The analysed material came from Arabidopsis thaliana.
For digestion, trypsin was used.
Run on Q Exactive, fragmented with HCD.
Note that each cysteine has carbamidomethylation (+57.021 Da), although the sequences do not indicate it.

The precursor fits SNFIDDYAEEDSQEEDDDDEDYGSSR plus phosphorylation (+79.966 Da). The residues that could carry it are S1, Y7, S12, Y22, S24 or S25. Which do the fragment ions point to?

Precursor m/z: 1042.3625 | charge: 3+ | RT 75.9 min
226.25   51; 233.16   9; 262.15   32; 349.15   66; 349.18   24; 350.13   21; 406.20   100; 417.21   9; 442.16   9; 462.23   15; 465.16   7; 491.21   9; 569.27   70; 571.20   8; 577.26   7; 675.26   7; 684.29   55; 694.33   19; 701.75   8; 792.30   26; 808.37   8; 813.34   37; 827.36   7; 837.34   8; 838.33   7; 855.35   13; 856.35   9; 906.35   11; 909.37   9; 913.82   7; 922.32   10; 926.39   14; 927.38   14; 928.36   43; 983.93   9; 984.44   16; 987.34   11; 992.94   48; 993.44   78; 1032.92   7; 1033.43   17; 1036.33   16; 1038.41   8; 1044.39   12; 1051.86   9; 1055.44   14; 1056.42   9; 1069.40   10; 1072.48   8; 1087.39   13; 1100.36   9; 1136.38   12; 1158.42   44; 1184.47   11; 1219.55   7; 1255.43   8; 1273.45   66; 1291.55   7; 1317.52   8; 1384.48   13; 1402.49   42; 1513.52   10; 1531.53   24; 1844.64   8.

Checked against b7 at 855.35, b8 at 926.39 and b9 at 1055.44: S12 fits, no fit for Y7. Agreement with y5 at 569.27, y6 at 684.29 and y11 at 1273.45 is found for S12 but not for Y22. Compatible with b3 at 349.15, b4 at 462.23 and b8 at 926.39: S12. Not compatible: S1. The modification lies on S12, hence SNFIDDYAEEDS[+79.9663]QEEDDDDEDYGSSR.

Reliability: near certain, 99%
Explained peaks:
y2: 262.15
b3: 349.15
y3: 349.18
internal DYA: 350.13
y4: 406.20
b4: 462.23
internal DDYA: 465.16
internal FIDD: 491.21
y5: 569.27
y10-NH3++: 571.20
b5: 577.26
b6-NH3: 675.26
y6: 684.29
y12++: 701.75
y7: 813.34
a7: 827.36
b7-H2O: 837.34
b7-NH3: 838.33
b7: 855.35
b8-NH3: 909.37
y16-H3PO4++: 922.32
b8: 926.39
y8: 928.36
b9-NH3: 1038.41
b9: 1055.44
y18++: 1100.36
y10: 1158.42
b10: 1184.47
y11-H2O: 1255.43
y11: 1273.45
y12-H2O: 1384.48
y12: 1402.49
y13-H2O: 1513.52
y13: 1531.53